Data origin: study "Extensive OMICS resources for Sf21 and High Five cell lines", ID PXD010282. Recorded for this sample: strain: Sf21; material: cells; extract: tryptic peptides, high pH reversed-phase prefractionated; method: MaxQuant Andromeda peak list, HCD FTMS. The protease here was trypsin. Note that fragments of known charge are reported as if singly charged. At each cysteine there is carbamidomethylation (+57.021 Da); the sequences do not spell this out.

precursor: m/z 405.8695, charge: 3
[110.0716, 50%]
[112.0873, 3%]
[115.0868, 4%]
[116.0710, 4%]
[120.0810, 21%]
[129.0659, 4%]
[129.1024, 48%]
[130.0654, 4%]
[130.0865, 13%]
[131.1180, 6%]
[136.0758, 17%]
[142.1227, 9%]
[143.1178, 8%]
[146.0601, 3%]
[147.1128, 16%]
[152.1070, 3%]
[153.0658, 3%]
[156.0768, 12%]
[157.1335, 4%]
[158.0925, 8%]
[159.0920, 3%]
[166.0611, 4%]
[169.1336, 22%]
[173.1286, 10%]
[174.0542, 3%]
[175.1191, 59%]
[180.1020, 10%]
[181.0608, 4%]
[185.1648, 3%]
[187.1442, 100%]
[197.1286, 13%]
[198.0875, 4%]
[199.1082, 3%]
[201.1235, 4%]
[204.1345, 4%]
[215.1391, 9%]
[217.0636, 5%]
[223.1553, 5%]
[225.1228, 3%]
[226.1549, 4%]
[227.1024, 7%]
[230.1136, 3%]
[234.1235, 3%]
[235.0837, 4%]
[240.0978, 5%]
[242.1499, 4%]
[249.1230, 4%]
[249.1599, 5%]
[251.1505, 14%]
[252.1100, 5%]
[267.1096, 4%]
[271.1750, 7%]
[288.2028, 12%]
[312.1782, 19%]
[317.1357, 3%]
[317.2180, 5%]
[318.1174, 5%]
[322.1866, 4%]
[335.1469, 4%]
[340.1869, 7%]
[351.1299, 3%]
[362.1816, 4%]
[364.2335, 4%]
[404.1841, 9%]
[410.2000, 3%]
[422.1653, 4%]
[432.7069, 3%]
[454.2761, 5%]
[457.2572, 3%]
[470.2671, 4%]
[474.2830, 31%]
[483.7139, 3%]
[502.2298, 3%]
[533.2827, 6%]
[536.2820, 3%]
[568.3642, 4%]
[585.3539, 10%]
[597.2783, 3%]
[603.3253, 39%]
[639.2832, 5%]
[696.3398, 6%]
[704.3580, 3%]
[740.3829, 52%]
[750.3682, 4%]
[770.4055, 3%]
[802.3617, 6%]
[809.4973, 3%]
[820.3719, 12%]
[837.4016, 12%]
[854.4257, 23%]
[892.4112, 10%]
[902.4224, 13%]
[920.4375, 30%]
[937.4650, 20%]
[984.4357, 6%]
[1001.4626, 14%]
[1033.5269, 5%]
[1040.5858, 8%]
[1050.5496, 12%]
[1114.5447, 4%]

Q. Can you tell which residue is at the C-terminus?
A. Residue: arginine (R).

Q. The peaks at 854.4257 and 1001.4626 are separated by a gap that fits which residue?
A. A residue mass of 147.0354, that of methionine (M) with oxidation, matches the observed gap of 147.0369.

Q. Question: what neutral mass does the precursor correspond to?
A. A neutral mass of 1214.587 Da follows from (m/z − 1.00728) × 3.

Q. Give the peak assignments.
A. 110.0716 immonium H, 112.0873 immonium R-17, 158.0925 y1-17, 159.0920 immonium W, 175.1191 y1, 187.1442 a2, 197.1286 b2-18, 215.1391 b2, 252.1100 NH internal, 267.1096 HE internal, 271.1750 y2-17, 288.2028 y2, 457.2572 y3-17, 474.2830 y3, 603.3253 y4, 740.3829 y5, 837.4016 y6-17, 854.4257 y6, 937.4650 y7-64, 984.4357 y7-17, 1001.4626 y7, 1050.5496 y8-64, 1114.5447 y8

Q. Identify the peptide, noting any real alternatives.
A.
  TLM(ox)NHEWIR (prob. 0.99)

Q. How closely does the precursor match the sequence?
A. The error is 0.0 ppm relative to the theoretical m/z of 405.8695.

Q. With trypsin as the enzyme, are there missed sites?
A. It has none.

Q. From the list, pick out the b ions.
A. b2.

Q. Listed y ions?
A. y1, y2, y3, y4, y5, y6, y7 and y8.